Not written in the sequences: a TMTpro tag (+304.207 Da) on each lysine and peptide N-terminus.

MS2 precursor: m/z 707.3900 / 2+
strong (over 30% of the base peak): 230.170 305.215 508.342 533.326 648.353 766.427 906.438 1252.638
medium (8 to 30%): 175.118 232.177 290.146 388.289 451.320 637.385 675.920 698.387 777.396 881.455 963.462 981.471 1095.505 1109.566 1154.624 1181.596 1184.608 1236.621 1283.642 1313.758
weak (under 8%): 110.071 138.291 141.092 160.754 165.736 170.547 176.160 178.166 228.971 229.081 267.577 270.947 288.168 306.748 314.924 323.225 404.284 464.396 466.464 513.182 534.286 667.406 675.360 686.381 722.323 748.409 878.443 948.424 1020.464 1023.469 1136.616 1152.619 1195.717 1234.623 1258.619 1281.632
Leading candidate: VEN(deam)EEGK (secure, 99%)
Monoisotopic mass: 1412.7644 Da | Precursor mass error: +0.7 ppm | Intensity explained: 42% | Source protein: Activator of 90 kDa heat shock protein ATPase homolog 1 (Ahsa1, Q8BK64) | Protein's organism: Mus musculus | Precursor neutral mass: 1412.765 Da | Order not fixed by the main ion series: none
Ion assignments:
305.22 → whole tag
404.28 → b1
451.32 → y1
508.34 → y2
533.33 → b2
637.39 → y3
648.35 → b3
698.39 → p-18^2
766.43 → y4
777.40 → b4
878.44 → a5
881.46 → y5
906.44 → b5
963.46 → b6

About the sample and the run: The sample under study is from Mus musculus. Recorded for this sample: strain: C57BL/6J; genotype: wild type; mixed in run: ages 6, 15, 24 and 30 months. The sample was digested using trypsin. Spectra from Orbitrap Fusion Lumos.